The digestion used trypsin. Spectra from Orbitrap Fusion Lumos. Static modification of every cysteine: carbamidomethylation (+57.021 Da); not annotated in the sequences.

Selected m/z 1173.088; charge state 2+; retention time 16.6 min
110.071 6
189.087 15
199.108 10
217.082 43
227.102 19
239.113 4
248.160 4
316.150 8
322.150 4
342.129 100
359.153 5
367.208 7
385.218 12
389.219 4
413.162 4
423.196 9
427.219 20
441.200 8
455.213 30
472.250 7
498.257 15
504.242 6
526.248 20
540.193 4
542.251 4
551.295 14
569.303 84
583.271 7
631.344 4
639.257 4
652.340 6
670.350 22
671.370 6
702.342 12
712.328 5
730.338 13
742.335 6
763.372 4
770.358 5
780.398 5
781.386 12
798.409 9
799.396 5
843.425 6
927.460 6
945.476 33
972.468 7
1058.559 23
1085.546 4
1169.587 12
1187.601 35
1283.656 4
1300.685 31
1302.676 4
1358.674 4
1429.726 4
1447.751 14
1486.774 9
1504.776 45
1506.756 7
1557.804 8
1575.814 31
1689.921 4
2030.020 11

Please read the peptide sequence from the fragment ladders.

Taking the precursor at m/z 1173.088 with its charge of 2+, we get a neutral mass of 2344.161 Da.

Here is the y series, read from the C-terminus and starting from water plus a proton (19.018):
y2 248.160: +229.142 = a gap, perhaps K + T
y3 385.218: +137.058 = H
y4 472.250: +87.032 = S
y5 569.303: +97.053 = P
y6 670.350: +101.047 = T
y7 798.409: +128.059 = Q
y8 945.476: +147.067 = F
y9 1058.559: +113.083 = L/I
y10 1187.601: +129.042 = E
y11 1300.685: +113.084 = L/I
y12 1447.751: +147.066 = F
y13 1504.776: +57.025 = G
y14 1575.814: +71.038 = A
y ion 2030.020: +454.206 = an open gap
MH+ exceeds the last y ion by 315.15, corresponding to an open gap

b-ion ladder, read starting at the N-terminus, from a single proton (1.007):
b2 217.082: +216.075 = a gap, perhaps D + T, or E + S
b3 316.150: +99.068 = V
b ion 770.358: +454.208 = an open gap

Combined: [216.075 Da]V[454.208 Da]AGFLELFQTPSH[229.142 Da]. These steps give only the mass of each gap. Mass does not tell L from I, so L stands for either.

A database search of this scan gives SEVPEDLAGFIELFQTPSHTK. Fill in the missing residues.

- SE: calculated 216.075, observed 216.075
- PEDL: calculated 454.206, observed 454.208
- TK: calculated 229.143, observed 229.142
Calculated mass 2344.159 Da; observed 2344.161 Da.

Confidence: 99%
Assignments: 248.160 -> y2, 385.218 -> y3, 472.250 -> y4, 569.303 -> y5, 670.350 -> y6, 798.409 -> y7, 945.476 -> y8, 1058.559 -> y9, 1187.601 -> y10, 1300.685 -> y11, 1447.751 -> y12, 1504.776 -> y13, 1575.814 -> y14, 2030.020 -> y18, 217.082 -> b2, 316.150 -> b3, 770.358 -> b7, 367.208 -> y3-18, 551.295 -> y5-18, 652.340 -> y6-18, 780.398 -> y7-18, 781.386 -> y7-17, 927.460 -> y8-18, 1169.587 -> y10-18, 1283.656 -> y11-17, 1486.774 -> y13-18, 1557.804 -> y14-18, 639.257 -> b6-18, 189.087 -> a2, 199.108 -> int(TP), 227.102 -> int(PE), 239.113 -> int(HT), 322.150 -> int(PSH), 342.129 -> int(PED), 389.219 -> int(LFQ), 423.196 -> int(TPSH), 441.200 -> int(VPED), 455.213 -> int(EVPE), 526.248 -> int(PEDLA), 583.271 -> int(PEDLAG), 110.071 -> imm H